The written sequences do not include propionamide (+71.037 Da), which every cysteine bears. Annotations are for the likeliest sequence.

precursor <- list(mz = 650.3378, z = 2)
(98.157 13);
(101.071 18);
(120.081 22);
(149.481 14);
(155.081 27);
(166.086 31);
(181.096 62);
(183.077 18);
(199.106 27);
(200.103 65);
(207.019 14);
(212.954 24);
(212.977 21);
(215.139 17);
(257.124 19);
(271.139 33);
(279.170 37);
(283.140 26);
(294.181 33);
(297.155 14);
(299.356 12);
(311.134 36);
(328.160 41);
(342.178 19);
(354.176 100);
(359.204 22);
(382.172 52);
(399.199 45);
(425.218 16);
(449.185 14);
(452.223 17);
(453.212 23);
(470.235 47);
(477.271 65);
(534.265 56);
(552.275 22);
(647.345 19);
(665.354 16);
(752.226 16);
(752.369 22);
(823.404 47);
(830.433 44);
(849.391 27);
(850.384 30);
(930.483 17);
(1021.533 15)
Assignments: 166.09: y1 +F, 279.17: y2 +I, 477.27: y4 +PT, 830.43: y9, 200.10: b2 +AQ, 328.16: b3 +Q, 399.20: b4 +A, 470.24: b5 +A, 752.37: b9, 823.40: b10 +A, 183.08: b2-NH3, 311.13: b3-NH3, 382.17: b4-NH3, 452.22: b5-H2O, 453.21: b5-NH3, 155.08: int(PG), 181.10: int(PT-H2O), 199.11: int(PT), 215.14: int(TI), 257.12: int(QQ), 271.14: int(QAA), 283.14: int(APGG), 297.16: int(AAPG), 354.18: int(PGGAA), 101.07: imm(Q), 120.08: imm(F)
Sequences that fit:
#1 AQQAAPGGAAPTIF	almost certain, 99%
Mods: none
Formula: C58H90N16O18
Intensity explained: 69%
Cleavages seen: 8 of 13
Protein's organism: Bos taurus
Specificity: one end was not made by the enzyme

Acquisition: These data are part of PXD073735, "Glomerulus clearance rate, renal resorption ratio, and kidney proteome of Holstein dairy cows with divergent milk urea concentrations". Source organism: Bos taurus. Experimental condition: strain: German Holstein; material: kidney cortex and medulla; medium: total mixed ration, 15% crude protein. Peptides were produced with trypsin as the protease. The mass spectrometer used for acquisition was Q Exactive HF.